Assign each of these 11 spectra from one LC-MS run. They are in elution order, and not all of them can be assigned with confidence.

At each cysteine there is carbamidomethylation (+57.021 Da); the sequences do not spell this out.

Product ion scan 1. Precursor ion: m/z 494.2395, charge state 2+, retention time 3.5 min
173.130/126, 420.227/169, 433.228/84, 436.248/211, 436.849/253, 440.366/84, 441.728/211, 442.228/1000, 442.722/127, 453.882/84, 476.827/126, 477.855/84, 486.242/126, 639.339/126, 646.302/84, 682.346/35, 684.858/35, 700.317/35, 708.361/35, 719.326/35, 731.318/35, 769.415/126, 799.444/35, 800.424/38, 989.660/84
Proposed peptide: unassigned

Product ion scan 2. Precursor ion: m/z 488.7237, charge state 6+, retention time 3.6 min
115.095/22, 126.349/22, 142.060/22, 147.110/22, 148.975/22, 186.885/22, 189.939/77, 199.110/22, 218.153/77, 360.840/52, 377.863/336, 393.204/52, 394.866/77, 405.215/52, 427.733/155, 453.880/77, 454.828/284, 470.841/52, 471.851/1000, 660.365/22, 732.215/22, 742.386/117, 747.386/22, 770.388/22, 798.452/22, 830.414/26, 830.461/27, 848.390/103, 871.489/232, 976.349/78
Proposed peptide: unknown

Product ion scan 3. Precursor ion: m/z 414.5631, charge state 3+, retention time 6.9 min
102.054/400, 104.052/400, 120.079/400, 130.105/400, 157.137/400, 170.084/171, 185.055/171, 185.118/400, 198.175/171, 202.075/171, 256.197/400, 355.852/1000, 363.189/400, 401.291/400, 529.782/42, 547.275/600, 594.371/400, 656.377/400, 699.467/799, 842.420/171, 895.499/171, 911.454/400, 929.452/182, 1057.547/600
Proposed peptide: ALKPPSTEAAEK 0.50; something unlisted 0.50
Ion assignments:
547.28: y5
1057.55: y10
102.05: Imm-E
157.14: a2
594.37: b6
911.45: y9-H2O
929.45: y9
895.50: b9

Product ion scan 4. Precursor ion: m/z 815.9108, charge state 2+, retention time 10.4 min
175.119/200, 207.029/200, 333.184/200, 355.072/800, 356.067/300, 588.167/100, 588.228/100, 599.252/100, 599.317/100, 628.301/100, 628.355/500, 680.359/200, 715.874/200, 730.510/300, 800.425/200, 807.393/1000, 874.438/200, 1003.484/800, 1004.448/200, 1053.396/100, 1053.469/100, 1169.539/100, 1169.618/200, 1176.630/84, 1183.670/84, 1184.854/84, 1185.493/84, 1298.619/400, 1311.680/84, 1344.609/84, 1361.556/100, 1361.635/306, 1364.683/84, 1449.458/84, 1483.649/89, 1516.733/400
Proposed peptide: not identified

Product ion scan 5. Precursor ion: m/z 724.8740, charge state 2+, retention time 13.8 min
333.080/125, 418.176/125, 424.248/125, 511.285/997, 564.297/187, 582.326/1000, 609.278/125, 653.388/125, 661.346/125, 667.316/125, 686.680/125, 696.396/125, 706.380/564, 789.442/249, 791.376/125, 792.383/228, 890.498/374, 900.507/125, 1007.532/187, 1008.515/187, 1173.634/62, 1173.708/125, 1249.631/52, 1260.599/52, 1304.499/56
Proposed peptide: DCGIITGSVKDGVK 0.60; something unlisted 0.40
Ion assignments:
890.50: y9
789.44: y8
333.08: b3

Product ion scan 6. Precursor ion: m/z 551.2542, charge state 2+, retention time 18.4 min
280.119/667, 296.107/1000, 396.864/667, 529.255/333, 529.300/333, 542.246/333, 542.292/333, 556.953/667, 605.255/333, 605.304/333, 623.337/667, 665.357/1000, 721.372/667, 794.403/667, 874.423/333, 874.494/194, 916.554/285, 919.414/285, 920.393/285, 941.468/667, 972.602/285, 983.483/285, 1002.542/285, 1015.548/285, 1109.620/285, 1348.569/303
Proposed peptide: CFENSGFLK 0.80; something unlisted 0.20
Ion assignments:
665.36: y6
794.40: y7
941.47: y8
542.25: prec-H2O++

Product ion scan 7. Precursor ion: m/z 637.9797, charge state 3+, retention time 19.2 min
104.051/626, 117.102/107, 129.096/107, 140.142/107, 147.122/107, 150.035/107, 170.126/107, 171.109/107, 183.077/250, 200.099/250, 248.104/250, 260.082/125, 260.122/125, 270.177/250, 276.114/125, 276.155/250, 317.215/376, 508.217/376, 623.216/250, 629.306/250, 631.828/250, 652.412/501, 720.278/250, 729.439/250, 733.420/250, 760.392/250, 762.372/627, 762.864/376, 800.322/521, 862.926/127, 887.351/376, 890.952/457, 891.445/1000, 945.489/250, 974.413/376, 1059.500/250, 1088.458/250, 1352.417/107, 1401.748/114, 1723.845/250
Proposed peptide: MGSLCTRFPQSCAVGIK 0.60; something unlisted 0.40
Ion assignments:
762.37: y13++
104.05: Imm-M
890.95: y16++
317.22: y3
248.10: a3
270.18: VGI internal
631.83: y11++
1723.85: y15

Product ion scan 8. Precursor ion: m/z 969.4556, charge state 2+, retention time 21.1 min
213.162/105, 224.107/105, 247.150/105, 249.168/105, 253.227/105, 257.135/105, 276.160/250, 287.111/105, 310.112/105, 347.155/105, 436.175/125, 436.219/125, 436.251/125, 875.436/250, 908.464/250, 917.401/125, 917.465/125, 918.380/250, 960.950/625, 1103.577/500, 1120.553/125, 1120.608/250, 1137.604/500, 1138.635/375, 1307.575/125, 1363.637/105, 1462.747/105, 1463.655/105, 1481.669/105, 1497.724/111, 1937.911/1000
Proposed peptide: unassigned

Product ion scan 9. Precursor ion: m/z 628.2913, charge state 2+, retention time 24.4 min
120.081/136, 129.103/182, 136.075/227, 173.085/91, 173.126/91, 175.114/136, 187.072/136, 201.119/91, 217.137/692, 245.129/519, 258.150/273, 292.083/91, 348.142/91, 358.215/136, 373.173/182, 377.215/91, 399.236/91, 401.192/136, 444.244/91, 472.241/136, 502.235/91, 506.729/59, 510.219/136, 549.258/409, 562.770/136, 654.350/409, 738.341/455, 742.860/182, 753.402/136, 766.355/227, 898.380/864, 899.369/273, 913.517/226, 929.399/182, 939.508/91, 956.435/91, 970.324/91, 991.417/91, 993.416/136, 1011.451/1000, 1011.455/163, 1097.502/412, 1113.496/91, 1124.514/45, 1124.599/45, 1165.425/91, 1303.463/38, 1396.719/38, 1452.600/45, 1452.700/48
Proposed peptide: MLLCDLGYDR 0.55; something unlisted 0.45
Ion assignments:
898.38: y7
217.14: a2
245.13: b2
738.34: y6
136.08: Imm-Y
1011.46: y8
358.22: b3
562.77: y9++
502.24: LLCD internal

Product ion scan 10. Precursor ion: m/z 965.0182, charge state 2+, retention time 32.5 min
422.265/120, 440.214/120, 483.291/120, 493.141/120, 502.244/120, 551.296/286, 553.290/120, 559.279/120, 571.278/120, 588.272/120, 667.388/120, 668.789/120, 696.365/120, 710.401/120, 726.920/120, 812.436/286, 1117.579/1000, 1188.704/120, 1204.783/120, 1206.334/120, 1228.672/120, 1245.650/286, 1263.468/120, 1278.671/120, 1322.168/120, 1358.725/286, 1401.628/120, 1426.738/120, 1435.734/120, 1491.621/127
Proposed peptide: IDLTQLQPEQLVEFQK 0.60; something unlisted 0.40
Ion assignments:
1117.58: y9
812.44: b7
1245.65: y10
1358.73: y11
553.29: b5-H2O

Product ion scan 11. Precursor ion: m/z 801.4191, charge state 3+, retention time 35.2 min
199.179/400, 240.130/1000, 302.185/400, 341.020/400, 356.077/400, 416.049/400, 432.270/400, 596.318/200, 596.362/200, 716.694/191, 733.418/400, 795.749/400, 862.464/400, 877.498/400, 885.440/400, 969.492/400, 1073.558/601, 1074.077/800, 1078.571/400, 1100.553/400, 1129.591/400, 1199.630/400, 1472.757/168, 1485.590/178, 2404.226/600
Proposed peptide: no peptide assigned

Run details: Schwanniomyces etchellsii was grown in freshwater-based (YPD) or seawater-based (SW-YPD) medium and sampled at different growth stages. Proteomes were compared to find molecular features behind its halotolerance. Cells lysed, protein cleaned on 1D SDS-PAGE gel, trypsin digestion; nanoLC C18, 45 min gradient, TripleTOF 6600plus in SWATH mode, spectral library from gel slices. Sample details: organism: Schwanniomyces etchellsii; strain: CECT 11406; material: yeast cells. Peptides were generated by digestion with trypsin. Data acquired on TripleTOF 6600+.